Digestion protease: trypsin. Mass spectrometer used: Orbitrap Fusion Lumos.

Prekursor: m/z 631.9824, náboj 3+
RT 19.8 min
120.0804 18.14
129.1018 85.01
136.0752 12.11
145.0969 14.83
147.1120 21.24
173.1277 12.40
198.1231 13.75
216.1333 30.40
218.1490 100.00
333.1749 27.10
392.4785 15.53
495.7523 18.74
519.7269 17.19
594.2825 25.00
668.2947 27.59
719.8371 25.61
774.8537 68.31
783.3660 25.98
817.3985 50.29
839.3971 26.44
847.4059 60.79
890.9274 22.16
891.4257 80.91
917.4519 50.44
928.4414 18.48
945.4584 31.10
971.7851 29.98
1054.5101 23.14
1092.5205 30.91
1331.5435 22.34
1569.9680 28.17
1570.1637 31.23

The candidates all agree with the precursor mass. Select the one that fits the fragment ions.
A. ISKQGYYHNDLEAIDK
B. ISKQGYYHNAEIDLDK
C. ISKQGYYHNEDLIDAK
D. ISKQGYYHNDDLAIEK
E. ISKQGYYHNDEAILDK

Selected: C, ISKQGYYHNEDLIDAK. For the b and y ions, the match counts are 6 for A, 6 for B, 9 for C, 6 for D and 7 for E.

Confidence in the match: almost certain, 99%
What each peak is: 129.10 y1-H2O; 136.08 Imm-Y; 147.11 y1; 173.13 a2; 198.12 internal-SK-H2O; 216.13 internal-SK; 218.15 y2; 333.17 y3; 594.28 y15+++; 668.29 b11++; 774.85 y13-NH3++; 783.37 y13++; 847.41 y14++; 890.93 y15++; 917.45 y8; 1054.51 y9